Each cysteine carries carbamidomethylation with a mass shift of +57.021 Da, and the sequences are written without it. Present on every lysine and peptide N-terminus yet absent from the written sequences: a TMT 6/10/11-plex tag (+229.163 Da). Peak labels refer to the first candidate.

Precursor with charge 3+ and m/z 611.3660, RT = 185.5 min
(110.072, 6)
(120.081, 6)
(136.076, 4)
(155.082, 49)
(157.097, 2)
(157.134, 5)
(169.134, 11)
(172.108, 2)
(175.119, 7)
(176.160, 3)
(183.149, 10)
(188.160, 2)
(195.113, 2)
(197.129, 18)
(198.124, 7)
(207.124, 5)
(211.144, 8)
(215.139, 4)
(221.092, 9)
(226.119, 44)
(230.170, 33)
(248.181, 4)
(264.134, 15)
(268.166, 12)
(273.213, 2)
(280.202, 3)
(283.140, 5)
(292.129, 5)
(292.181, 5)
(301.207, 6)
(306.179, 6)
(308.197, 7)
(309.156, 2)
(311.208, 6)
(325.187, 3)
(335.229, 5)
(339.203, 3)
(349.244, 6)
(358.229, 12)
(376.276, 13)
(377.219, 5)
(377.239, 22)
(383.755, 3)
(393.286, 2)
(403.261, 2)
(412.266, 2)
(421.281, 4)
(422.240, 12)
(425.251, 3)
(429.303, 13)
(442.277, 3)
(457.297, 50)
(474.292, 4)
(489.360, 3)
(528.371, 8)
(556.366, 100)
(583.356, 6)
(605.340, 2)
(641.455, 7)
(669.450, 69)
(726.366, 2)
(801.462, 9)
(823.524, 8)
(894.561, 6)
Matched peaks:
y1 +R: 175.12
y4 +PVA: 442.28
y5 +Y: 605.34
y7 +PV: 801.46
b1 +F: 377.24
b2 +P: 474.29
b3++ +H: 306.18
y4-NH3: 425.25
a1: 349.24
a3: 583.36
Imm-H: 110.07
Imm-F: 120.08
Imm-Y: 136.08
cleaved tag: 230.17
Possible sequences:
* FPHPPLLPVYPVAR, highly likely, 90%
Modified residues: only the fixed ones | Theoretical neutral mass: 1831.0712 Da | Mass error: +2.7 ppm | Intensity explained: 17% | Bonds covered: 7 of 13 | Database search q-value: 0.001 | Stretches of unproven order: P4-L7, P8-V9, P11-A13

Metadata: Peptides were generated by digestion with trypsin. Spectra were acquired by HCD fragmentation; the instrument was Q Exactive HF.